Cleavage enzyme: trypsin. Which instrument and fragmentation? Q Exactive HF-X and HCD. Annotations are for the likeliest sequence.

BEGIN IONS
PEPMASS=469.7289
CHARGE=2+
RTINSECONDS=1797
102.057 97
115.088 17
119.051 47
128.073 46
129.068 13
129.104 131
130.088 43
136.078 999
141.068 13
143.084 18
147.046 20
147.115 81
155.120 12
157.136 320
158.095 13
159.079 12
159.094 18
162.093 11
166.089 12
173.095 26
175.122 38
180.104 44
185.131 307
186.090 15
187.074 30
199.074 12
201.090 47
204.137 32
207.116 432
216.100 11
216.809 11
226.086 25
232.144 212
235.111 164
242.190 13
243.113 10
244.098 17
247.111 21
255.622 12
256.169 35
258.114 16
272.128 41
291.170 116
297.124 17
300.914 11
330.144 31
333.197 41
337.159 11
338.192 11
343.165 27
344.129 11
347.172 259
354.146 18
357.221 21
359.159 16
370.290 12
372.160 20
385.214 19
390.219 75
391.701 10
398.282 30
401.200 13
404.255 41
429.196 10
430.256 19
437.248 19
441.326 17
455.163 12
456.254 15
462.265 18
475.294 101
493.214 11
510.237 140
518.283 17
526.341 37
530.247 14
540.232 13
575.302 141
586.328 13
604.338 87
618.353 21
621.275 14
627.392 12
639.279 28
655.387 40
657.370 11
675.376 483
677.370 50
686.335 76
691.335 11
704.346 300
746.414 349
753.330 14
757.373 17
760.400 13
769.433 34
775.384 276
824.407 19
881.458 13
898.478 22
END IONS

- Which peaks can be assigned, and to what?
  y1 +K 147.115; y2 +W 333.197; y3 +G 390.219; y4 +Q 518.283; y5 +G 575.302; y6 +E 704.346; y7 +A 775.384; b2 +YA 235.111; y1-H2O 129.104; y1-NH3 130.088; y6-H2O 686.335; y7-H2O 757.373; a2 207.116; internal-GQG 243.113; internal-AEG 258.114; internal-GQGW 429.196; imm E 102.057; imm Y 136.078; imm W 159.094

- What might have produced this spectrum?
  * YAEGQGWK (firm)

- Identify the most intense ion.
  The m/z 136.078 peak is imm Y, meaning the immonium ion of tyrosine.

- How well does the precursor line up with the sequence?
  The deviation from the calculated m/z of 469.7220 is +14.8 ppm.

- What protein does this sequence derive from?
  Peptide chain release factor 1 (prfA, A0A2R7ZYJ0, Carnobacterium divergens), residues 137 to 144; the same sequence is also encoded elsewhere (other genes: 1).

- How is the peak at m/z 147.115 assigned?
  m/z 147.115 represents y1, namely the last residue (K), charge 1+.